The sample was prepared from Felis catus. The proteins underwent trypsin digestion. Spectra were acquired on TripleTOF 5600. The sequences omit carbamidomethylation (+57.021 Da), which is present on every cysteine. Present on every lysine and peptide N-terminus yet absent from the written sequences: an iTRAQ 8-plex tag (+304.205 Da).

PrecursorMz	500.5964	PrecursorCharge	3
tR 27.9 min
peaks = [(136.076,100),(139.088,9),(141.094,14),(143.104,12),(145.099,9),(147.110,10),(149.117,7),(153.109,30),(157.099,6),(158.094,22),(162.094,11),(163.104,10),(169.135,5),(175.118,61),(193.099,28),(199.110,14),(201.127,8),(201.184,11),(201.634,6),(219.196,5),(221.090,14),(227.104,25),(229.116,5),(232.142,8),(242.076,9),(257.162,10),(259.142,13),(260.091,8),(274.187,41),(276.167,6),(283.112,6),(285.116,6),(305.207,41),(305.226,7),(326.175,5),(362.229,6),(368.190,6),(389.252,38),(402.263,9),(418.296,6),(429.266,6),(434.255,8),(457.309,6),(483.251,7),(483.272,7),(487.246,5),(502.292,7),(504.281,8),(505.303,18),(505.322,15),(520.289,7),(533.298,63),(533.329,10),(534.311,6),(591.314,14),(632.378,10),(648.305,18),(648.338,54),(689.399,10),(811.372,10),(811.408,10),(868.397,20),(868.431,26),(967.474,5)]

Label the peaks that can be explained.
imm(Y) (136.076), b2 (533.298), y1 (175.118), y6 (648.338), y3 (389.252), y8 (868.431), y1-NH3 (158.094), a2 (505.303), y5 (591.314), y2-NH3 (259.142), y7 (811.408), b4 (689.399), b3 (632.378), internal GSD-H2O (242.076), b1 (402.263), y4 (504.281), internal GSD (260.091), internal VG (157.099), y2 (276.167), y9 (967.474), y4-NH3 (487.246)

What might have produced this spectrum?
PMVGYGSDLTR (0.90); else EVDYRSDRR (0.05)
The fragments do not clearly separate these candidates.

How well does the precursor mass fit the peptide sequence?
Calculation gives m/z 500.5992, hence an error of -5.5 ppm.